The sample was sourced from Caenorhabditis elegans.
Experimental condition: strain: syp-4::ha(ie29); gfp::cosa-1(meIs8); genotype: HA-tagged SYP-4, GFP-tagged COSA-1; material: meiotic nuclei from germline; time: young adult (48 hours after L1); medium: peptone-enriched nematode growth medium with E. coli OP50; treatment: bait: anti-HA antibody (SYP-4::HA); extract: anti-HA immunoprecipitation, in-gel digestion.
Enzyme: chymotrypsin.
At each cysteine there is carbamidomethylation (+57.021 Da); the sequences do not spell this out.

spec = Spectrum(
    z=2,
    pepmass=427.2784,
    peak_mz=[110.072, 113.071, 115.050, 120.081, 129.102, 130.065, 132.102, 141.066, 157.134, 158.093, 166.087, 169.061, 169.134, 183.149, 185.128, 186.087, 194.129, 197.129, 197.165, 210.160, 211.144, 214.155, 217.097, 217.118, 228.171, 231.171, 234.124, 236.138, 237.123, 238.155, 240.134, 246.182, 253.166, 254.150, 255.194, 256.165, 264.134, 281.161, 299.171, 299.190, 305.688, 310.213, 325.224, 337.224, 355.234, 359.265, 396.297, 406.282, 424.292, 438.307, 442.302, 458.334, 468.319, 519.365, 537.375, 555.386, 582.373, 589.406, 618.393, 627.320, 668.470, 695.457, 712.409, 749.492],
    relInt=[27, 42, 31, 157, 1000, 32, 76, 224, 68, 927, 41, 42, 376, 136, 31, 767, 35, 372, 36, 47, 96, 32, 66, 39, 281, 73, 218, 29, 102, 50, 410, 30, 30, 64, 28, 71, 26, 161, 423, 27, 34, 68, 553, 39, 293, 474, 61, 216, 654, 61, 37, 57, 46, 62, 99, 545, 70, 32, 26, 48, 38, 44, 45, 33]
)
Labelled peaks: y1 +L (132.102), y2 +V (231.171), y3 +K (359.265), y4 +V (458.334), y5 +P (555.386), y6 +L (668.470), b2 +NA (186.087), b3 +L (299.171), b2-NH3 (169.061), b3-H2O (281.161), a2 (158.093), int(LPV) (310.213), int(PVK) (325.224), int(PVKV) (424.292), int(LPVK) (438.307)
First choice: NALPVKVL, 0.99
Modifications: none
Calculated monoisotopic mass: 852.5433 Da
Mass error: -1.2 ppm
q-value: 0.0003
From protein: Protein disulfide-isomerase 1 (pdi-1, Q17967)
Order not fixed by the main ion series: N1-A2